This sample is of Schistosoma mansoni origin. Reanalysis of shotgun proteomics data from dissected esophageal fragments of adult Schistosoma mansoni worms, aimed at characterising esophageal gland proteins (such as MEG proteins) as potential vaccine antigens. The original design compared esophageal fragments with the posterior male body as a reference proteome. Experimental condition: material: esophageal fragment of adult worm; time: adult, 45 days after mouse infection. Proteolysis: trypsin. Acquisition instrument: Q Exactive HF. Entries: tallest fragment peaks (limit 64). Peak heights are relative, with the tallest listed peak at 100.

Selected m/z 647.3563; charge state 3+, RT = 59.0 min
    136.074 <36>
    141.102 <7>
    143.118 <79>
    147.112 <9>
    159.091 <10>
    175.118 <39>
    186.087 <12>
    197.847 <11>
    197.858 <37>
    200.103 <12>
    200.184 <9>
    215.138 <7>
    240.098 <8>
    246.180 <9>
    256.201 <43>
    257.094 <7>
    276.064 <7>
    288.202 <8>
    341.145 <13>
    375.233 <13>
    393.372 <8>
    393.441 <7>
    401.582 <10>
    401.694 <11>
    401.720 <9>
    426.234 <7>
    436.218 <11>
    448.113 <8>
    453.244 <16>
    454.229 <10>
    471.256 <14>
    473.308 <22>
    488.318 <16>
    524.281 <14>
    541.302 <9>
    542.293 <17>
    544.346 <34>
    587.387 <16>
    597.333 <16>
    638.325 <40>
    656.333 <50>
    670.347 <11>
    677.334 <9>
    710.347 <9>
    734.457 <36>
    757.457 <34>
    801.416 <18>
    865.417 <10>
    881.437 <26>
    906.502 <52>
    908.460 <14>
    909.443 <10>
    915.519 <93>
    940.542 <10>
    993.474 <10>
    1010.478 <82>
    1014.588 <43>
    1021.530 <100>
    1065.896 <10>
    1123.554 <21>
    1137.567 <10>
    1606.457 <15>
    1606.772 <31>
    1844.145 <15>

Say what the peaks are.
  147.11 y1 +K
  246.18 y2 +V
  473.31 y4 +NL
  544.35 y5 +A
  757.46 y7 +NV
  915.52 y9 +SA
  1014.59 y10 +V
  906.50 y18(2+)
  471.26 b4
  542.29 b5 +A
  656.33 b6 +N
  240.10 b2-NH3
  341.15 b3-NH3
  453.24 b4-H2O
  454.23 b4-NH3
  524.28 b5-H2O
  638.33 b6-H2O
  710.35 b7-NH3
  908.46 b9-H2O
  909.44 b9-NH3

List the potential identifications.
  QQTLANAQAVSANVANLVK	99%
Further peaks fit a co-eluting peptide: LC(+57.02)DGDFVILSR, 2+, precursor 647.83. Ions: y1 175.12, y3 375.23, y4 488.32, y5 587.39, y6 734.46, y9 1021.53